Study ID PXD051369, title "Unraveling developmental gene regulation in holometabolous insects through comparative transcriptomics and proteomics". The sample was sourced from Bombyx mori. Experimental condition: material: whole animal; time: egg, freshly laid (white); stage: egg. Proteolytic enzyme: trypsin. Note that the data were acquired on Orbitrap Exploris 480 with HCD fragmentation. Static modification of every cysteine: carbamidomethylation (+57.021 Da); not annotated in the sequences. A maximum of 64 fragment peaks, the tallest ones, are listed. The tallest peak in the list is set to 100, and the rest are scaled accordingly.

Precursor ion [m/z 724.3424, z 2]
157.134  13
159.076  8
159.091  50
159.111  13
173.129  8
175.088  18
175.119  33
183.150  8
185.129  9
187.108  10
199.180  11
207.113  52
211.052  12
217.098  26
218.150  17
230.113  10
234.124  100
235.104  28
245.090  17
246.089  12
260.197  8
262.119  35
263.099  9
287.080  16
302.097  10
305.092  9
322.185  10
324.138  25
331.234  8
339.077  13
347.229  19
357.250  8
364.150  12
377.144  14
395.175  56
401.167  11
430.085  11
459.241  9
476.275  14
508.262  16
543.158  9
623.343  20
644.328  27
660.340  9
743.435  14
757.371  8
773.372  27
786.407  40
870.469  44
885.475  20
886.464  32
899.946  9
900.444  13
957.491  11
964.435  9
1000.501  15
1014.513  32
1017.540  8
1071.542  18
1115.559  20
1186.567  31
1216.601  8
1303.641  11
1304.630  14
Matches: {"NFDADVYFESIK": "high, 99%"}
Modifications: none
Formula: C67H94N14O22
Calculated mass: 1446.6667 Da
Bonds covered: 9 of 11
Observed mass: 1446.670 Da
Assigned peaks:
  234.12 a2
  786.41 y6
  262.12 b2
  1186.57 y10
  623.34 y5
  885.48 y7
  347.23 y3
  1071.54 y9
  245.09 b2-NH3
  1000.50 y8
  476.28 y4
  377.14 b3
  364.15 internal FES
  401.17 internal DADV
  302.10 internal DAD
  459.24 y4-NH3
  260.20 y2